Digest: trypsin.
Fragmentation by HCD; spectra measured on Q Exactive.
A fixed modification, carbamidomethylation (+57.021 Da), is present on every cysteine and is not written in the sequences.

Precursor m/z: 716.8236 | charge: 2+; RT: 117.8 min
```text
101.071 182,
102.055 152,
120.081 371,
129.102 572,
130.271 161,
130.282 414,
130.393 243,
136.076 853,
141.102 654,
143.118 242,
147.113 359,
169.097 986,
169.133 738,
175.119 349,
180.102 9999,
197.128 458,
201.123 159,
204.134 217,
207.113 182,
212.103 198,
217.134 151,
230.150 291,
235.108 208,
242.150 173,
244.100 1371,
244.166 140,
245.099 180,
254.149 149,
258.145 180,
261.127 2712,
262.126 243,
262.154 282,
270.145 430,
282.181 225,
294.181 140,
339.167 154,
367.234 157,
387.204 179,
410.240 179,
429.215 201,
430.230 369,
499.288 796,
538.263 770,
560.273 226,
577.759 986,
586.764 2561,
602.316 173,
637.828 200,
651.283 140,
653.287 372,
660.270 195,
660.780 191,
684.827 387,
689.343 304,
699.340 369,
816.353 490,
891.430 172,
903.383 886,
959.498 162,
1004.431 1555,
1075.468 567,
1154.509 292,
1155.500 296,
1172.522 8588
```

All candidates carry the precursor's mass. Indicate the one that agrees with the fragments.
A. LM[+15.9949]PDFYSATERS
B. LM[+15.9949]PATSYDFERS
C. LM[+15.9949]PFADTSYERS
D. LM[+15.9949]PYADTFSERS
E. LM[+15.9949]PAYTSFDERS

B, namely LM[+15.9949]PATSYDFERS. Matched b and y ions per candidate: 6 for A, 11 for B, 6 for C, 6 for D and 9 for E.

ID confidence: secure
Fragment matches:
1172.522: y10
261.127: b2
586.764: y10++
1004.431: y8
169.097: int(PA)
577.759: y10-H2O++
903.383: y7
136.076: Imm-Y
538.263: y4
141.102: int(PA-CO)
1075.468: y9
816.353: y6
197.128: b2-CH4SO
270.145: int(PAT)
684.827: prec-CH4SO++
653.287: y5
120.081: Imm-F
1155.500: y10-NH3
1154.509: y10-H2O
262.154: y2
429.215: b4
102.055: Imm-E
294.181: b3-CH4SO